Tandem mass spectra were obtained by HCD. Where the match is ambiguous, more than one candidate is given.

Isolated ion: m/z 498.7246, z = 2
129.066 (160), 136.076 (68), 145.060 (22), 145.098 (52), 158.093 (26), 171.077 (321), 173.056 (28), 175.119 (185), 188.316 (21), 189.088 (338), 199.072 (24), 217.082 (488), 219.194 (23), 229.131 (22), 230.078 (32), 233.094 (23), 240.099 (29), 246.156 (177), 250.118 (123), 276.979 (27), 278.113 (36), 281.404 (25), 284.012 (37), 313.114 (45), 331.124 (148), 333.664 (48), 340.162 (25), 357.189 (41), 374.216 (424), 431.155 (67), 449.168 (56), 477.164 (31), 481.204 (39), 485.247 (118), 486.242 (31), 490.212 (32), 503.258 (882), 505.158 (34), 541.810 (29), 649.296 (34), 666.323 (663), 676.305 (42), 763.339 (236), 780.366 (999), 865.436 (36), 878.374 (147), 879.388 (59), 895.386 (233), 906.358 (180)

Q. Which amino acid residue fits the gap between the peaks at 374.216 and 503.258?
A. gap=129.042; residue=glutamate (E); residue mass=129.043

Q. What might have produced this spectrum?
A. {"TDNYEQAR": 0.99}

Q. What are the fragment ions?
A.
imm Y 136.08
y1-NH3 158.09
y1 175.12
a2 189.09
b2-H2O 199.07
b2 217.08
y2-NH3 229.13
internal DN 230.08
y2 246.16
internal NY-CO 250.12
internal NY 278.11
b3-H2O 313.11
b3 331.12
y5^2 333.66
y3-NH3 357.19
y3 374.22
b4-NH3 477.16
y4-H2O 485.25
prec-NH3^2 490.21
y4 503.26
y5-NH3 649.30
y5 666.32
y6-NH3 763.34
y6 780.37
y7-NH3 878.37
y7 895.39

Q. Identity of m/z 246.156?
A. Ion: y2. m/z: 246.156. Corresponds to the last 2 residues (AR), charge 1+.

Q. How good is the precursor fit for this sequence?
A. Theoretical m/z 498.7227; mass error +3.8 ppm.

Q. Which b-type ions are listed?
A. b2 and b3.